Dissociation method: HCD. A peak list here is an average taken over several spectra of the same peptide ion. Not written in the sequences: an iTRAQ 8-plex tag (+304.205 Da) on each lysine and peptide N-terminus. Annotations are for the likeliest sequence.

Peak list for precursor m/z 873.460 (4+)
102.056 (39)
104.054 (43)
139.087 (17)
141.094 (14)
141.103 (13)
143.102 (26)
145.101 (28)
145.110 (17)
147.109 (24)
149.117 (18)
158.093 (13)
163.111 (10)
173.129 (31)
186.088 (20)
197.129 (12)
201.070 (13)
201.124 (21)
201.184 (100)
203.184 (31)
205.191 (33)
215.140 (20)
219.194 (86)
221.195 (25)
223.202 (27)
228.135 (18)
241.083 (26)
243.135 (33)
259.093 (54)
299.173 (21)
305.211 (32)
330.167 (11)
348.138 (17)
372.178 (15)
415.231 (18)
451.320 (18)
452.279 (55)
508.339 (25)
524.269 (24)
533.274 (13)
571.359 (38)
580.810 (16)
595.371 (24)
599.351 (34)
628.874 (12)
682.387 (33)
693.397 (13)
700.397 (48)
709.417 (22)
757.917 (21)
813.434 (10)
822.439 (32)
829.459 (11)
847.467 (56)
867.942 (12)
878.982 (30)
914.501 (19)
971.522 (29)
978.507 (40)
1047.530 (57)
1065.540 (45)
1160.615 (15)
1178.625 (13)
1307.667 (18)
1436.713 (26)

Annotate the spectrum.
451.320 y(1) +K | 508.339 y(2) +G | 595.371 y(3) +S | 709.417 y(4) +N | 571.359 y(5)²⁺ +K | 628.874 y(6)²⁺ +D | 693.397 y(7)²⁺ +E | 757.917 y(8)²⁺ +E | 822.439 y(9)²⁺ +E | 878.982 y(10)²⁺ +L | 914.501 y(11)²⁺ +A | 971.522 y(12)²⁺ +N | 452.279 b(1) +F | 599.351 b(2) +F | 700.397 b(3) +T | 847.467 b(4) +F | 978.507 b(5) +M | 1065.540 b(6) +S | 1178.625 b(7) +I | 1307.667 b(8) +E | 1436.713 b(9) +E | 813.434 y(9)-H2O²⁺ | 682.387 b(3)-H2O | 829.459 b(4)-H2O | 1047.530 b(6)-H2O | 1160.615 b(7)-H2O | 158.093 int NA-CO | 173.129 int SI-CO | 186.088 int NA | 201.124 int SI | 215.140 int IE-CO | 228.135 int IN | 241.083 int EE-H2O | 243.135 int IE | 259.093 int EE | 299.173 int INA | 330.167 int SIE | 372.178 int IEE | 102.056 imm(E) | 104.054 imm(M) | 305.211 intact tag

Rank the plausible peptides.
FFTFMSIEEINALEEEDKNSGK
Confidence in the match: 99%
Could also be: none in contention

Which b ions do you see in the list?
b1, b2, b3, b4, b5, b6, b7, b8 and b9.